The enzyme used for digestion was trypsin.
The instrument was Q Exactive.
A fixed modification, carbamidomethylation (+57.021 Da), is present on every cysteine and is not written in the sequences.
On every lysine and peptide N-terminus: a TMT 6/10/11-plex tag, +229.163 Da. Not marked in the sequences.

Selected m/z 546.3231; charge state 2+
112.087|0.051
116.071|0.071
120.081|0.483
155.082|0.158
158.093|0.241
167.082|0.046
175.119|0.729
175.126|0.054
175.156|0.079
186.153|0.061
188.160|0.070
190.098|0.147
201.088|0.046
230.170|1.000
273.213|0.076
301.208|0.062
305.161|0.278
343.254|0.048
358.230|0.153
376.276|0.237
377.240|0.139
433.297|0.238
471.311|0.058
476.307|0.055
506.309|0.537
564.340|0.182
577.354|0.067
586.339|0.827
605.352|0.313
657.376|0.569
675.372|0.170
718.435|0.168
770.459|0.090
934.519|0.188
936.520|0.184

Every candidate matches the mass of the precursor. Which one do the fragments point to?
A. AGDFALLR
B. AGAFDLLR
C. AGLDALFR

AGLDALFR, option C. How many b and y ions match? 3 for A, 3 for B and 8 for C.

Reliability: 0.99
Peak identities: 112.087 imm(R-NH3), 120.081 imm(F), 158.093 y1-NH3, 175.119 y1, 230.170 whole tag, 273.213 a1, 301.208 b1, 305.161 y2-NH3, 358.230 b2, 471.311 b3, 506.309 y4, 586.339 b4, 657.376 b5, 770.459 b6